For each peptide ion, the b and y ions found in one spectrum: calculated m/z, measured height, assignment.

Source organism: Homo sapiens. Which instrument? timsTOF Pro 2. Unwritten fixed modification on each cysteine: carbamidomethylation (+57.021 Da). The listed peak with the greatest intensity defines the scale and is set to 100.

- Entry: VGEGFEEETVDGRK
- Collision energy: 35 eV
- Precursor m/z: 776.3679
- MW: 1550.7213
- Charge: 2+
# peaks
286.140(24) [b3+] 303.214(5) [y2+] 343.161(26) [b4+] 360.235(100) [y3+] 475.262(85) [y4+]
490.230(41) [b5+] 574.331(45) [y5+] 619.272(25) [b6+] 675.378(76) [y6+] 748.315(38) [b7+]
804.421(70) [y7+] 877.357(45) [b8+] 933.464(78) [y8+] 978.405(6) [b9+] 1062.506(55) [y9+]
1077.474(13) [b10+] 1192.500(27) [b11+] 1209.575(26) [y10+] 1249.522(11) [b12+] 1266.596(24) [y11+]
1395.639(9) [y12+] 1405.623(4) [b13+] 1452.660(18) [y13+]

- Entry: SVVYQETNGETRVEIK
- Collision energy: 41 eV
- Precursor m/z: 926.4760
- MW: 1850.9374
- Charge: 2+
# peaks
286.176(95) [b3+] 389.239(59) [y3+] 706.341(61) [b6+] 745.457(84) [y6+] 921.431(100) [b8+]
931.521(14) [y8+] 1107.495(33) [b10+] 1146.611(54) [y10+] 1403.713(39) [y12+] 1566.776(32) [y13+]
1592.755(26) [b14+]

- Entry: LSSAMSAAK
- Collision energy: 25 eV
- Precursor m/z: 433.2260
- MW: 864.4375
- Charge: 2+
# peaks
201.123(7) [b2+] 218.150(5) [y2+] 289.187(14) [y3+] 359.193(3) [b4+] 376.219(15) [y4+]
507.260(22) [y5+] 578.297(19) [y6+] 648.302(6) [b7+] 665.329(100) [y7+] 719.339(3) [b8+]
752.361(89) [y8+]

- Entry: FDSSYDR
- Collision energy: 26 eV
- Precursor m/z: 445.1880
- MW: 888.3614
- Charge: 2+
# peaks
263.103(16) [b2+] 437.167(14) [b4+] 453.209(13) [y3+] 540.241(25) [y4+] 627.273(100) [y5+]
742.300(79) [y6+]

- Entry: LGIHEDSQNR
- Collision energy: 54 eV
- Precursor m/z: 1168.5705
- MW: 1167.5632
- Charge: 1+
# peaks
417.220(20) [y3+] 421.256(85) [b4+] 504.252(100) [y4+] 619.279(53) [y5+] 880.416(17) [b8+]
885.381(70) [y7+] 994.459(40) [b9+]

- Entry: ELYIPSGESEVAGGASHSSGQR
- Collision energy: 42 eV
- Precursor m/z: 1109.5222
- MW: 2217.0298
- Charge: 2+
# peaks
243.134(100) [b2+] 406.197(45) [b3+] 671.322(28) [y6+] 829.391(59) [y8+] 943.434(57) [y10+]
1113.540(12) [y12+] 1332.632(28) [b13+]

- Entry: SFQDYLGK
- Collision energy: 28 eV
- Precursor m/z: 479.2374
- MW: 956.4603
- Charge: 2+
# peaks
204.134(4) [y2+] 235.108(6) [b2+] 317.218(8) [y3+] 363.166(4) [b3+] 478.193(4) [b4+]
480.282(10) [y4+] 595.309(26) [y5+] 641.257(7) [b5+] 723.367(100) [y6+] 870.436(6) [y7+]